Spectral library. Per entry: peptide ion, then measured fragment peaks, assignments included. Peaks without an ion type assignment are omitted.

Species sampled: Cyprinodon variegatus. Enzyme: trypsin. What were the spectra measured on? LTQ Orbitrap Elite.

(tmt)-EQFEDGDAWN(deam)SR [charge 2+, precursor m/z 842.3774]
1. 158.093 (107) "y1-NH3"
2. 175.119 (321) "y1"
3. 230.170 (220) "tag ion"
4. 244.140 (64) "y2-H2O"
5. 245.124 (125) "y2-NH3"
6. 262.151 (1000) "y2"
7. 331.218 (132) "a1"
8. 359.214 (169) "b1"
9. 377.178 (122) "y3"
10. 487.272 (84) "b2"
11. 634.294 (79) "y5"
12. 763.386 (60) "b4"
13. 878.403 (83) "b5"
14. 1050.452 (130) "b7"
Chance of being right: 99%